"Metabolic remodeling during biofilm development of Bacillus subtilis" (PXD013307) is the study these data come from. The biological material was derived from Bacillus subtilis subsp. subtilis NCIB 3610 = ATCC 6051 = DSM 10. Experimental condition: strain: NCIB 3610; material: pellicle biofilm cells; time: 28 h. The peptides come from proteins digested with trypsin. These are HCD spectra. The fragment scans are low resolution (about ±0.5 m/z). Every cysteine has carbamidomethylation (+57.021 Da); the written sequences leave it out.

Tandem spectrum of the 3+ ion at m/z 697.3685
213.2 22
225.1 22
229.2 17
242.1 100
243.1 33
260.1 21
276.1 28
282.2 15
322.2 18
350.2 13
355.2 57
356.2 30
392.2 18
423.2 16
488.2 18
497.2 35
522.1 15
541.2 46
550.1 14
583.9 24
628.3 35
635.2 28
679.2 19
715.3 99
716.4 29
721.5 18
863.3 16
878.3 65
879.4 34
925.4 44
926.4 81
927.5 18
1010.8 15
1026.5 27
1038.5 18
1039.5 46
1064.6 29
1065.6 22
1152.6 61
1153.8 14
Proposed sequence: IVFQFPMYWYSSPALLK
Confidence in the match: secure
PTMs: none | Formula: C105H148N20O23S | Calculated mass: 2089.0747 Da | Mass error: +4.3 ppm | Share of listed intensity explained: 52% | Protein match: Uncharacterized NAD(P)H oxidoreductase YrkL (yrkL, P54439) | Species: Bacillus subtilis | Precursor neutral mass: 2089.084 Da | Order not fixed by the main ion series: I1-V2, F3-Q4, P6-M7, P13-L15, L16-K17
Peaks accounted for:
260.1,y2
541.2,y5
628.3,y6
715.3,y7
878.3,y8
1064.6,y9
213.2,b2
488.2,b4
635.2,b5
863.3,b7
1026.5,b8
242.1,y2-H2O
355.2,y3-H2O
679.2,b10-H2O^2
716.4,y7 iso1
879.4,y8 iso1
1065.6,y9 iso1